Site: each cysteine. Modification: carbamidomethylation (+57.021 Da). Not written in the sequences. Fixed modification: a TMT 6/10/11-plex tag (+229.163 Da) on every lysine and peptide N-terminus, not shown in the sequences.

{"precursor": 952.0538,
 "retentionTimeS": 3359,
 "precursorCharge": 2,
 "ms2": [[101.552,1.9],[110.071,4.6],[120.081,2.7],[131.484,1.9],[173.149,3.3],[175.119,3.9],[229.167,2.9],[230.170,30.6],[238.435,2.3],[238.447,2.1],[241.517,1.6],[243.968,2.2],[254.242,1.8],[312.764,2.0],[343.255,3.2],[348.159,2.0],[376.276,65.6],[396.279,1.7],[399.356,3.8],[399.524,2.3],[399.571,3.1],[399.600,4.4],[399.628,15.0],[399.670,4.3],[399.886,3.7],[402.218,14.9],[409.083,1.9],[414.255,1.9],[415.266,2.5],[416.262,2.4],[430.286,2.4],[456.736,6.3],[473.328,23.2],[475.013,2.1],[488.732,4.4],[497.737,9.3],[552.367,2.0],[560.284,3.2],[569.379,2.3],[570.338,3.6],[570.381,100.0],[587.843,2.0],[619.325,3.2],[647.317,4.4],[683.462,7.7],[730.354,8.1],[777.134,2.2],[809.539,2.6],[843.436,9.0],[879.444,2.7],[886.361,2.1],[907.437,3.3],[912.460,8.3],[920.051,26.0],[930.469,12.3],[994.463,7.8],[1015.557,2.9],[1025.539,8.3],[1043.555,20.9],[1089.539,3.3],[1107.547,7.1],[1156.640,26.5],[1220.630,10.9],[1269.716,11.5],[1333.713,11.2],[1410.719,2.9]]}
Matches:
#1 GN(deam)GTSM(ox)ISLIIPPK | 98%
Mods: deamidation on N2 and oxidation on M6
Calculated mass: 1902.0902 Da
Error: +1.5 ppm
Explained intensity: 74%
Bond coverage: 10 of 13
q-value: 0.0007
Protein match: Eukaryotic peptide chain release factor subunit 1 (Etf1, Q5U2Q7)
Position in protein: 29-42
Peak identities:
| m/z | ion |
|---|---|
| 230.170 | cleaved tag |
| 348.159 | internal SM(ox)I |
| 376.276 | y1 |
| 402.218 | b2 |
| 473.328 | y2 |
| 552.367 | y3-H2O |
| 560.284 | b4 |
| 570.381 | y3 |
| 619.325 | a5 |
| 647.317 | b5 |
| 683.462 | y4 |
| 730.354 | b6-CH4SO |
| 843.436 | b7-CH4SO |
| 879.444 | a7 |
| 907.437 | b7 |
| 920.051 | precursor-CH4SO++ |
| 930.469 | b8-CH4SO |
| 994.463 | b8 |
| 1043.555 | b9-CH4SO |
| 1089.539 | b9-H2O |
| 1107.547 | b9 |
| 1156.640 | b10-CH4SO |
| 1220.630 | b10 |
| 1269.716 | b11-CH4SO |
| 1333.713 | b11 |

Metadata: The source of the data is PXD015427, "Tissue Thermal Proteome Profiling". Biological source: Rattus norvegicus. Digestion was done with trypsin. Note that the data were acquired on Q Exactive with HCD fragmentation.